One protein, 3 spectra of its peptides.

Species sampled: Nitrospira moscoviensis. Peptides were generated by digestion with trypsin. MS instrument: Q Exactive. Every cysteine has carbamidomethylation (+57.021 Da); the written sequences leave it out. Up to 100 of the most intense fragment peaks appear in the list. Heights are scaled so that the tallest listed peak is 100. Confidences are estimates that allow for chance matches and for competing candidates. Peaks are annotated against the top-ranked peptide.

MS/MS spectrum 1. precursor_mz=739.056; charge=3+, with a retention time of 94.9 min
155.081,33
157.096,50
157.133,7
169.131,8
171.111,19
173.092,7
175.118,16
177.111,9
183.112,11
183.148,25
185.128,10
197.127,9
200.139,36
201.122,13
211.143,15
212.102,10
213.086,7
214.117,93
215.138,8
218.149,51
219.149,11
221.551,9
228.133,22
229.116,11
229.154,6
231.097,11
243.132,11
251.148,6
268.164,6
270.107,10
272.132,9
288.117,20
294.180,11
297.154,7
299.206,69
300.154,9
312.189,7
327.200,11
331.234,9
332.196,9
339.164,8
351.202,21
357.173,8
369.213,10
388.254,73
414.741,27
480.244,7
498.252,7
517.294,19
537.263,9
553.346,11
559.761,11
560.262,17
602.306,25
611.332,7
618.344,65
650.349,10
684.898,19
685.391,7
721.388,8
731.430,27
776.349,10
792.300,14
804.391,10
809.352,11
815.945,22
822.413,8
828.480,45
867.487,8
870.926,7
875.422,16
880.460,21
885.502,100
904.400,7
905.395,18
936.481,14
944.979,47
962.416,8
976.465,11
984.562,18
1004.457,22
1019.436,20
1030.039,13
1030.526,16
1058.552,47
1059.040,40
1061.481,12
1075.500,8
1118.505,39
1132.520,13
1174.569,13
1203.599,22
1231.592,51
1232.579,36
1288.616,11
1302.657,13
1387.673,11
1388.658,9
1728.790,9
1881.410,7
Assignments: 885.502 = y9; 214.117 = b3; 388.254 = y4; 299.206 = a4; 618.344 = y6; 1231.592 = b11; 218.149 = y2; 157.096 = b2; 1058.552 = y20 2+; 944.979 = y17 2+; 828.480 = y8; 1118.505 = b10; 200.139 = y2-H2O; 155.081 = int. GP; 414.741 = y8 2+; 731.430 = y7; 183.148 = int. PL-CO; 1203.599 = a11; 815.945 = y15 2+; 228.133 = int. GGI; 880.460 = y16 2+; 288.117 = int. TEG; 517.294 = y5; 171.111 = int. GI; 684.898 = y13 2+; 984.562 = y10; 211.143 = int. PL; 936.481 = y17-NH3 2+; 1030.039 = y19 2+; 201.122 = y2-NH3; 231.097 = int. TE; 559.761 = b10 2+; 294.180 = int. PLT-H2O; 229.116 = int. DL; 1387.673 = b13; 243.132 = int. IE; 327.200 = b4; 270.107 = int. TEG-H2O; 185.128 = int. LA; 369.213 = int. GPLT; 197.127 = int. LT-H2O; 331.234 = y3; 300.154 = int. GIE; 272.132 = int. DR; 867.487 = y9-H2O; 357.173 = int. GGIE; 215.138 = int. LT; 498.252 = int. PLTEG; 213.086 = int. TE-H2O; 157.133 = int. LA-CO; 312.189 = int. PLT; 268.164 = int. GPL
Candidates: {"VGGIEEFDRDLVGPLTEGLAK": 0.99}

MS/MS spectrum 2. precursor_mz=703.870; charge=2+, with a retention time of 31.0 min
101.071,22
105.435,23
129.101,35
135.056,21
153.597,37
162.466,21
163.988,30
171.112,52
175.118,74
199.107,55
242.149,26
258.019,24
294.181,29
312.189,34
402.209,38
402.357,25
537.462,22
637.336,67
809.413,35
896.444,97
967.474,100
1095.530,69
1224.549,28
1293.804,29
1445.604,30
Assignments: 967.474 = y9; 896.444 = y8; 175.118 = y1; 1095.530 = y10; 637.336 = y5; 199.107 = b2; 171.112 = a2; 809.413 = y7; 312.189 = b3; 294.181 = b3-H2O; 242.149 = int. LQ; 101.071 = imm Q
Candidates: {"TPLQASATPHLDR": 0.99}

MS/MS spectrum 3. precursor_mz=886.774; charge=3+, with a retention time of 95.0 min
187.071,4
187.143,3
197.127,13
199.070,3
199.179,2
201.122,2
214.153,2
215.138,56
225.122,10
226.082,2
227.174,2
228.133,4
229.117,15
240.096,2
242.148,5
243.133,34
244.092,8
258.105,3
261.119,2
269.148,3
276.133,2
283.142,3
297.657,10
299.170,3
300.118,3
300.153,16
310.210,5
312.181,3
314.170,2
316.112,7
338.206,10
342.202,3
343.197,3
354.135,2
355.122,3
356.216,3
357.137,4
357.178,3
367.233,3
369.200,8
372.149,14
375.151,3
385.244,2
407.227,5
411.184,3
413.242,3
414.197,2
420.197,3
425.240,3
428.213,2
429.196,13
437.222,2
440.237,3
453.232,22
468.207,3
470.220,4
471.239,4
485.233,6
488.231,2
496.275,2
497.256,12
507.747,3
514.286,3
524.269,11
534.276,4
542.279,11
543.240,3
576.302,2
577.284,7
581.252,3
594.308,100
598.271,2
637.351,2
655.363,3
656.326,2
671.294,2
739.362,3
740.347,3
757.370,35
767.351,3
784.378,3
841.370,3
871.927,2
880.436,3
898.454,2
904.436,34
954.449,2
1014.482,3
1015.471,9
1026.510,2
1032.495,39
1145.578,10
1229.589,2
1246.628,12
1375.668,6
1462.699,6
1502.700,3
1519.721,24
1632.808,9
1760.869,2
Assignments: 594.308 = y6; 215.138 = a2; 1032.495 = y9; 757.370 = y7; 904.436 = y8; 243.133 = b2; 1519.721 = y14; 453.232 = b4-H2O; 300.153 = int. IDA; 229.117 = int. ID; 372.149 = int. NEQ; 1246.628 = y11; 497.256 = y5; 524.269 = b5-H2O; 542.279 = b5; 1145.578 = y10; 338.206 = b3-H2O; 225.122 = b2-H2O; 297.657 = y6 2+; 1015.471 = y9-NH3; 1632.808 = y15; 369.200 = y3; 244.092 = int. NE; 577.284 = y6-NH3; 1462.699 = y13; 485.233 = int. INEQ; 1375.668 = y12; 242.148 = int. QL; 228.133 = int. IN; 187.071 = int. DA; 471.239 = b4; 740.347 = y7-NH3; 357.178 = int. INE; 440.237 = y4; 655.363 = b6; 343.197 = int. TIQ; 514.286 = a5; 1502.700 = y14-NH3; 880.436 = b8-H2O; 356.216 = b3; 375.151 = int. GSET; 342.202 = int. LID; 420.197 = int. PGAGH; 299.170 = int. AIN; 258.105 = int. EQ; 1760.869 = y16; 240.096 = int. EQ-H2O; 637.351 = b6-H2O; 1026.510 = b9; 414.197 = int. DAIN; 898.454 = b8; 226.082 = int. NE-H2O; 428.213 = int. AINE; 199.179 = int. LI-CO; 214.153 = int. QL-CO; 201.122 = int. ID-CO; 227.174 = int. LI; 276.133 = int. QF; 1229.589 = y11-NH3; 871.927 = y16-H2O 2+
Candidates: {"ELIDAINEQLGSETIQFYPGAGHR": 0.99}

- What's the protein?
  Putative 2,3-bisphosphoglycerate-independent phosphoglycerate mutase (apgM, A0A0K2GIS0).

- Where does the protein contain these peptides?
  TPLQASATPHLDR (23-35), ELIDAINEQLGSETIQFYPGAGHR (136-159), VGGIEEFDRDLVGPLTEGLAK (318-338).

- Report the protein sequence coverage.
  14% of the protein: 58 of 403 residues.